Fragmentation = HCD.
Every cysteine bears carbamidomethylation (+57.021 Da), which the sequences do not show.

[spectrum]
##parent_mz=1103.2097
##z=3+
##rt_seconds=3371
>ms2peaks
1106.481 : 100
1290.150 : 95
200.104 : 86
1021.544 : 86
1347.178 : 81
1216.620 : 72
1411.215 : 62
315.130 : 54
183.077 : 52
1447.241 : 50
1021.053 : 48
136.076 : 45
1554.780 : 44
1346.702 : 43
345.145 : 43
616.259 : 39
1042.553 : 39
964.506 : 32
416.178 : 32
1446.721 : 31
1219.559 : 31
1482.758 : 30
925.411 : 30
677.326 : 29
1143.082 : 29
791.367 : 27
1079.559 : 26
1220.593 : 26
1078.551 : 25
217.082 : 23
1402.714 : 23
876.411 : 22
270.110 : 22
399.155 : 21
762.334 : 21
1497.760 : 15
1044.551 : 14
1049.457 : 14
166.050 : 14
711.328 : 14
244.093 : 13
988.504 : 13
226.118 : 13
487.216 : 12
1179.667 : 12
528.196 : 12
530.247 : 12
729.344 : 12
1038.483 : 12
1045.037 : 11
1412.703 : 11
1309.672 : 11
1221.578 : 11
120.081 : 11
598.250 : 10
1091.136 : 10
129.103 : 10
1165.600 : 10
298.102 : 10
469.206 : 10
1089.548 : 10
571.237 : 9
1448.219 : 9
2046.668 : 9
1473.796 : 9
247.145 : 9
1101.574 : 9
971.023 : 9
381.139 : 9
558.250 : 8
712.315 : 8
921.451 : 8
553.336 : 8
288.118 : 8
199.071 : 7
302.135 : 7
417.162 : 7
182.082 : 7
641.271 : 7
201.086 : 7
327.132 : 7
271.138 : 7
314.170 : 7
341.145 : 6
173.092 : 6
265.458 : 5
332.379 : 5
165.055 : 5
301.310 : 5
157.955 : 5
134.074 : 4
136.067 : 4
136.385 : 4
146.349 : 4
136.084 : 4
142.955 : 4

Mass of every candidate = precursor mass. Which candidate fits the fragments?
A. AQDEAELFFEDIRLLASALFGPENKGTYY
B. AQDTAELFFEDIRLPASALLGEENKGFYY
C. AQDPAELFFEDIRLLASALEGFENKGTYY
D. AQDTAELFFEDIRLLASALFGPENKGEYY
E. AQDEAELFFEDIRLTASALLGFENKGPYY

AQDTAELFFEDIRLPASALLGEENKGFYY, choice B. Matched b and y ion counts: 5 for A, 27 for B, 5 for C, 19 for D and 5 for E.

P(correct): 0.99
Matched peaks: 182.082 = y1, 345.145 = y2, 677.326 = y5, 791.367 = y6, 1049.457 = y8, 1106.481 = y9, 1219.559 = y10, 964.506 = y17(2+), 1021.053 = y18(2+), 1078.551 = y19(2+), 1143.082 = y20(2+), 1216.620 = y21(2+), 1290.150 = y22(2+), 1346.702 = y23(2+), 1411.215 = y24(2+), 1446.721 = y25(2+), 1554.780 = y27(2+), 200.104 = b2, 315.130 = b3, 416.178 = b4, 487.216 = b5, 616.259 = b6, 729.344 = b7, 876.411 = b8, 988.504 = b18(2+), 1045.037 = b19(2+), 1101.574 = b20(2+), 1402.714 = y24-NH3(2+), 183.077 = b2-NH3, 298.102 = b3-NH3, 399.155 = b4-NH3, 469.206 = b5-H2O, 598.250 = b6-H2O, 711.328 = b7-H2O, 712.315 = b7-NH3, 173.092 = internal TA, 199.071 = internal DT-H2O, 201.086 = internal AE, 217.082 = internal DT, 244.093 = internal QD, 270.110 = internal DTA-H2O, 288.118 = internal DTA, 302.135 = internal TAE, 314.170 = internal AEL, 417.162 = internal DTAE, 553.336 = internal PASALL, 120.081 = imm. F, 136.076 = imm. Y